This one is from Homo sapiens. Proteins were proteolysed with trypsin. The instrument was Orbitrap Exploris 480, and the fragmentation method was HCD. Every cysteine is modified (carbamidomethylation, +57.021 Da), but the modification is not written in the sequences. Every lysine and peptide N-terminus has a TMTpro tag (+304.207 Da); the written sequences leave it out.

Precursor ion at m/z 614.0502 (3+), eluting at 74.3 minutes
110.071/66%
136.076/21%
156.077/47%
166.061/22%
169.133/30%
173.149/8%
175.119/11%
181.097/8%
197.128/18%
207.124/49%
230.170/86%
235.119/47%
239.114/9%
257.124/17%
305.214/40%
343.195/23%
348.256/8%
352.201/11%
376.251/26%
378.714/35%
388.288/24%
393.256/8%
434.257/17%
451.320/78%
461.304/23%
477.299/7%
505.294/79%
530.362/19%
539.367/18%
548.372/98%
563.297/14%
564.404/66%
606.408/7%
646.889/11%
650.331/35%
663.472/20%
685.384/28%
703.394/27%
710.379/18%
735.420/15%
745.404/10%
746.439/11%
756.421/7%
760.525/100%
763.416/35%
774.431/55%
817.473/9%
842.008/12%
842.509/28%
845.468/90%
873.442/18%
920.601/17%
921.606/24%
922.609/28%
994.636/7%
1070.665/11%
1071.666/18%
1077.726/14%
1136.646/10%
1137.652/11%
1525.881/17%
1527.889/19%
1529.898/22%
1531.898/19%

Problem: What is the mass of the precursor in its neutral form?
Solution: The value is 1839.129 Da, the product of (m/z − 1.00728) and 3.

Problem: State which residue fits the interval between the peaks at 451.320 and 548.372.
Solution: The step is 97.052; proline (P) has residue mass 97.053 and matches it.

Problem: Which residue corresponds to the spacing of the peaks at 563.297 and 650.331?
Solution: Here the gap is 87.034, a match for serine (S) with its residue mass of 87.032.

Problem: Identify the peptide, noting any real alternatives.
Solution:
1) EESLPKPK (99%)

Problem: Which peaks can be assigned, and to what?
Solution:
548.372,y2
451.320,y1
305.214,tag ion
763.416,b4
650.331,b3
530.362,y2-H2O
539.367,y4++
434.257,b1
735.420,a4
1077.726,y4
563.297,b2
646.889,b6++
745.404,b4-H2O
Probably co-isolated: AEPTAAPHPVLK [z=3] - b2 505.294, y2 564.404, y3 663.472, b4 703.394, y4 760.525, b5 774.431, b6 845.468, y6 994.636